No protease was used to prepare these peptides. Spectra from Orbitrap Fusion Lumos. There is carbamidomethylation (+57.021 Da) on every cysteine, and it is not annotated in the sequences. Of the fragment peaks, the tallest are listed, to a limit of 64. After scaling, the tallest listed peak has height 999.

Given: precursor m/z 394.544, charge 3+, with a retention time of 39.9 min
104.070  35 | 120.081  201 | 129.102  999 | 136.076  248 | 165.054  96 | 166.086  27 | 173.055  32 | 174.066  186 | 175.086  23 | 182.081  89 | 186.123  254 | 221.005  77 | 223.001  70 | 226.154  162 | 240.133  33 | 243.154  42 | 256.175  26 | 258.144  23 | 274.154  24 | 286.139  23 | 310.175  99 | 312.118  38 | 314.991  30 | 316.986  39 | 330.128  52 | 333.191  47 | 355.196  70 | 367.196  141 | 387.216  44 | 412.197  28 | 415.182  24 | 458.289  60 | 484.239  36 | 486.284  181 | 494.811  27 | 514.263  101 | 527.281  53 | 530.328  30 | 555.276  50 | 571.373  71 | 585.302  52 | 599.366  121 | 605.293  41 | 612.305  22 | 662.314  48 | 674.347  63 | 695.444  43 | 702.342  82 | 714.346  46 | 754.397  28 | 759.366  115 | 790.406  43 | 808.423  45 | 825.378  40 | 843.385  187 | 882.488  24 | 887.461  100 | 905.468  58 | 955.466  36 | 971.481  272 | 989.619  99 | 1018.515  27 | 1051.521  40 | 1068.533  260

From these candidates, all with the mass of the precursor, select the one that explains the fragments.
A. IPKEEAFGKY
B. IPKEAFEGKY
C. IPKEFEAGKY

Choice A (IPKEEAFGKY). Match counts for b and y ions: 9 for A, 7 for B and 7 for C.

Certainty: 0.99
Peak identities: 971.48 is y(8)+, 1068.53 is y(9)+, 136.08 is immonium Y, 120.08 is immonium F, 843.39 is y(7)+, 367.20 is y(3)+, 514.26 is y(4)+, 310.18 is y(2)+, 182.08 is y(1)+, 702.34 is internal PKEEAF, 355.20 is internal PKE, 330.13 is internal EEA, 585.30 is y(5)+, 555.28 is internal PKEEA, 333.19 is internal FGK, 714.35 is y(6)+, 825.38 is y(7)-H2O+, 312.12 is internal EEA-H2O, 484.24 is internal PKEE